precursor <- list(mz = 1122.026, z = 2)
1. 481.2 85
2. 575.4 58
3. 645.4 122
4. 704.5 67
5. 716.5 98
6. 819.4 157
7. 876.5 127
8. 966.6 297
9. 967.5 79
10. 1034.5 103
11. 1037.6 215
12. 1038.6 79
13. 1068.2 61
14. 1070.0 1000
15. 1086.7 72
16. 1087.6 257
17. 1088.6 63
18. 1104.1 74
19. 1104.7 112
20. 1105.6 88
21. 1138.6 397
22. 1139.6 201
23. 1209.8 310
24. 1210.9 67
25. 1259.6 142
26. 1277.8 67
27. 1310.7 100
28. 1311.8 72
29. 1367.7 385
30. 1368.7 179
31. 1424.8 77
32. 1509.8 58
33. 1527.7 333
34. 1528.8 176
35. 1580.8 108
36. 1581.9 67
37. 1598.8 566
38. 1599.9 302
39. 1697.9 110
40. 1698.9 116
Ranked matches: {"AFQQAVAC(cam)GTATAFDEDLATR": "confident"}
Chemical formula: C95H147N27O34S
Theoretical neutral mass: 2242.0324 Da
Explained intensity: 80%
Bond coverage: 13 of 20
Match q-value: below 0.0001
Protein: Tagatose-6-phosphate kinase (fruB, A0A0H3KF02)
Protein's organism: Staphylococcus aureus
Observed mass: 2242.037 Da
Peak assignments:
y5	575.4
b6	645.4
y6	704.5
b7	716.5
y7	819.4
b8	876.5
y8	966.6
y8 iso1	967.5
b10	1034.5
y9	1037.6
y9 iso1	1038.6
y20++	1086.7
b11-H2O	1087.6
b11	1105.6
y10	1138.6
y10 iso1	1139.6
y11	1209.8
y11 iso1	1210.9
b13-H2O	1259.6
b13	1277.8
y12	1310.7
y12 iso1	1311.8
y13	1367.7
y13 iso1	1368.7
b14	1424.8
y14-H2O	1509.8
y14	1527.7
y14 iso1	1528.8
y15-H2O	1580.8
y15-H2O iso1	1581.9
y15	1598.8
y15 iso1	1599.9
y16	1697.9
y16 iso1	1698.9

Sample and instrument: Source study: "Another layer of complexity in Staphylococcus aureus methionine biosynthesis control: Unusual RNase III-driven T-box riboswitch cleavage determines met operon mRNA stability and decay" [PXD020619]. Sample from Staphylococcus aureus subsp. aureus str. Newman. Recorded for this sample: strain: Newman; material: cells; medium: chemically defined medium without methionine; treatment: methionine addition after methionine deprivation; dose: 10 mM methionine; time: 240 min after methionine addition; method: Orbitrap Elite, label-free. Peptides were produced with trypsin as the protease. The fragments were produced by CID. Fragment m/z values are accurate only to about 0.5.